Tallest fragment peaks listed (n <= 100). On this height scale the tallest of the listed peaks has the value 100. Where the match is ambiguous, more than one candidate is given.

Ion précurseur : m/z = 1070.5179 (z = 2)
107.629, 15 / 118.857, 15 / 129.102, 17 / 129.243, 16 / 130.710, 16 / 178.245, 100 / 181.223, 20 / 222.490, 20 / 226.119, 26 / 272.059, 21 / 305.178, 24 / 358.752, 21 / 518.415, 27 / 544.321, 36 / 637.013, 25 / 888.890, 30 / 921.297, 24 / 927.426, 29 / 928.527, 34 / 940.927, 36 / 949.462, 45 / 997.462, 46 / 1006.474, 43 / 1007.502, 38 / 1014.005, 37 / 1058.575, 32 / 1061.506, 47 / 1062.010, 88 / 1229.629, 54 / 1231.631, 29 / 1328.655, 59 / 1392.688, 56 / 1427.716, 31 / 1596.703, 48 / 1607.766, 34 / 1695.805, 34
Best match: DKTTSSQYGDELRDHFLK (85%); else KDTTSSQYGDELRDHFLK (5%)
Two adjacent residues could be the other way round.
Formula: C92H142N26O33 | Calculated mass: 2139.0233 Da | Bonds covered: 7 of 17 | Order not shown by the fragments: D1-S5, S6-Q7, G9-E11, L12-D14, H15-F16
Fragment assignments (best match):
* 129.102 = y1-18
* 226.119 = b2-18
* 544.321 = y4
* 928.527 = y7
* 940.927 = b16^2
* 997.462 = b17^2
* 1061.506 = p-18^2
* 1062.010 = p-17^2
* 1229.629 = y10
* 1392.688 = y11
* 1596.703 = b14
* 1607.766 = y13

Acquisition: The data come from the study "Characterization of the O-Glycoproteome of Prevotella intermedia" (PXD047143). Biological source: Prevotella intermedia ATCC 25611 = DSM 20706. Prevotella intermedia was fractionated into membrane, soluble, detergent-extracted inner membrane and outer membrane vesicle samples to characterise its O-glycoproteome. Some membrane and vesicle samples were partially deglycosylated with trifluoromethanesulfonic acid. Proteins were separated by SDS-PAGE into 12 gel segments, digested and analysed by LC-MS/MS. Sample details: strain: ATCC 25611. The digesting enzyme was trypsin. The spectra were recorded on Orbitrap Fusion Lumos.